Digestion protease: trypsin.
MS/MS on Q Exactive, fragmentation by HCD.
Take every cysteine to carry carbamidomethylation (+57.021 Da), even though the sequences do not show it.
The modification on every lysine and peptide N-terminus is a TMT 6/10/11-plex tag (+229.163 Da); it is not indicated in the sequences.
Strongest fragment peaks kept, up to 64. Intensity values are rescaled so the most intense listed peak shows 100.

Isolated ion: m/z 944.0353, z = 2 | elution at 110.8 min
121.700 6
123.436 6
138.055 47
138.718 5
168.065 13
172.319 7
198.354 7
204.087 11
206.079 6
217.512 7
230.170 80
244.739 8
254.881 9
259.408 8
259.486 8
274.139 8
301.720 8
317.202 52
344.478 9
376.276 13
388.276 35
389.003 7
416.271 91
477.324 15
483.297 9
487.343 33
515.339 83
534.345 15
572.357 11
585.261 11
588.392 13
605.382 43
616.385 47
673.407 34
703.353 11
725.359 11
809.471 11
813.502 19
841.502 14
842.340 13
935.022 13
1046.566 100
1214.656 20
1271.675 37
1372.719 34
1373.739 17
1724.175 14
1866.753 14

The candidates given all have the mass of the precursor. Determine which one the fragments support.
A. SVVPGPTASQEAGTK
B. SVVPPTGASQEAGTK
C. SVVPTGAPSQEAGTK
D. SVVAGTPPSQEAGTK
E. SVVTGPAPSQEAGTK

Candidate E, SVVTGPAPSQEAGTK. Matching b and y ions: 8 for A, 8 for B, 10 for C, 10 for D and 14 for E.

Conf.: 99%
Peak annotations:
376.276  y1 +K
477.324  y2 +T
534.345  y3 +G
605.382  y4 +A
1046.566  y8
1214.656  y10 +PA
1271.675  y11 +G
1372.719  y12 +T
317.202  b1 +S
416.271  b2 +V
515.339  b3 +V
616.385  b4 +T
673.407  b5 +G
841.502  b7 +PA
388.276  a2
487.343  a3
588.392  a4
813.502  a7
935.022  precursor-H2O++
230.170  cleaved tag